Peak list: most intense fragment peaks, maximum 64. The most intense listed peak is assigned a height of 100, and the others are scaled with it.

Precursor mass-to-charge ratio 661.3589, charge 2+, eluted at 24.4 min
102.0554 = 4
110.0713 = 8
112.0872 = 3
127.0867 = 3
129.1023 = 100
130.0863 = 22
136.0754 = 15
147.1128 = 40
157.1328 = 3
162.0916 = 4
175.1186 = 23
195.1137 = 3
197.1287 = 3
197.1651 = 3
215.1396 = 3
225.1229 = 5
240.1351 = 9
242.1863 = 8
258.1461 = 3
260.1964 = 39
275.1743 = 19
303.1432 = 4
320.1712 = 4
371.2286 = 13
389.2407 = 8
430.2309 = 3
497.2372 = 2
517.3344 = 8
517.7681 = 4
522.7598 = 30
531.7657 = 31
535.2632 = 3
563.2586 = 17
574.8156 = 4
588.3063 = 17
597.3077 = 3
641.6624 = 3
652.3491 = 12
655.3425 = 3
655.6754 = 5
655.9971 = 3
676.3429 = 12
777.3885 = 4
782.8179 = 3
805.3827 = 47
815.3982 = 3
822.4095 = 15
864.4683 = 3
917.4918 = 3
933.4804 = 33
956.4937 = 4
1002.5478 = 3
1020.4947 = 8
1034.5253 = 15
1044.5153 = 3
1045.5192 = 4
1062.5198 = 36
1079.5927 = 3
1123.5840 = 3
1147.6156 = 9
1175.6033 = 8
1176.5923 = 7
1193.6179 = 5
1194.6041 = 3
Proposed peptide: YRNEIEKELK
Match probability: 0.99
Monoisotopic mass: 1320.7038 Da | Precursor error: -0.4 ppm | Explained intensity: 77% | Bond coverage: 7 of 9 | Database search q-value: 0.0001 | Source protein: 14-3-3 protein epsilon (DPMN_015430, A0A9D4NB14) | Organism: Dreissena polymorpha | Neutral mass: 1320.703 Da | Residues the ladder does not order: Y1-R2, N3-E4
Assignments: 102.06 (E immonium); 112.09 (R-NH3 immonium); 129.10 (y1-H2O); 130.09 (y1-NH3); 136.08 (Y immonium); 147.11 (y1); 240.14 (internal EK-H2O); 242.19 (y2-H2O); 258.15 (internal EK); 260.20 (y2); 303.14 (b2-NH3); 320.17 (b2); 371.23 (y3-H2O); 389.24 (y3); 517.33 (y4); 522.76 (b8-H2O++); 531.77 (b8++); 535.26 (a4); 563.26 (b4); 588.31 (b9++); 652.35 (parent-H2O++); 676.34 (b5); 777.39 (a6); 805.38 (b6); 933.48 (b7); 1002.55 (y8); 1034.53 (a8); 1044.52 (b8-H2O); 1062.52 (b8); 1147.62 (a9); 1175.60 (b9)

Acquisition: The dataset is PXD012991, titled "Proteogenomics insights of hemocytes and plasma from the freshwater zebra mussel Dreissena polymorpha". Biological source: Dreissena polymorpha. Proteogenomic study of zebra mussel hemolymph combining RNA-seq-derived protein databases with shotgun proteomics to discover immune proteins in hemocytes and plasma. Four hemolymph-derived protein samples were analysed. Cleavage enzyme: trypsin. Spectra from Q Exactive.